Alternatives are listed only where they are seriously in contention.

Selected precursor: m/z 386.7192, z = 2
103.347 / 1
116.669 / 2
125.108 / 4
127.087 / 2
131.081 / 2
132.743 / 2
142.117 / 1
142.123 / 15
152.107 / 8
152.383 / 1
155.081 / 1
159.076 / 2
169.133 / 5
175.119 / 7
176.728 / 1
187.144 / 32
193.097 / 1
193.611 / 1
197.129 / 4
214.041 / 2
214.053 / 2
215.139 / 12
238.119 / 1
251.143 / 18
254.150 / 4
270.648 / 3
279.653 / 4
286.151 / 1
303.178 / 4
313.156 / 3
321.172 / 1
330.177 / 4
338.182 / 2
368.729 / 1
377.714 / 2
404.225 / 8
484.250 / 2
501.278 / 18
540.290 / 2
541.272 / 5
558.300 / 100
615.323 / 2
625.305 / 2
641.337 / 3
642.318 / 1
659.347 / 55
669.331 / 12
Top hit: LTGPTQR
Assignment confidence: 0.99
Lower-ranked matches: none found
Chemical formula: C32H57N11O11
Theoretical neutral mass: 771.4239 Da
Explained intensity: 81%
Backbone bonds with an ion: 6 of 6
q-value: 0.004
Source protein: Uncharacterized protein (AWC38_SpisGene4292, A0A2B4SPA7)
Position in protein: 339-345
Taxon: Stylophora pistillata
Identified fragments: 558.300: y5; 659.347: y6; 187.144: a2; 251.143: y4 2+; 501.278: y4; 215.139: b2; 404.225: y3; 175.119: y1; 541.272: y5-NH3; 254.150: b3-H2O; 330.177: y6 2+; 303.178: y2; 279.653: y5 2+; 197.129: b2-H2O; 270.648: y5-H2O 2+; 641.337: y6-H2O; 127.087: int(GP-CO); 484.250: y4-NH3; 377.714: parent-H2O 2+; 540.290: y5-H2O; 131.081: int(TG-CO); 159.076: int(TG); 286.151: y2-NH3; 155.081: int(GP); 321.172: y6-H2O 2+; 642.318: y6-NH3

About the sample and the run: The biological material was derived from Stylophora pistillata. The sample: material: skeleton (cleaned skeletal powder); treatment: BS3 cross-linking; extract: EDTA-soluble skeletal organic matrix. The sample was digested using trypsin. Instrument = Q Exactive HF.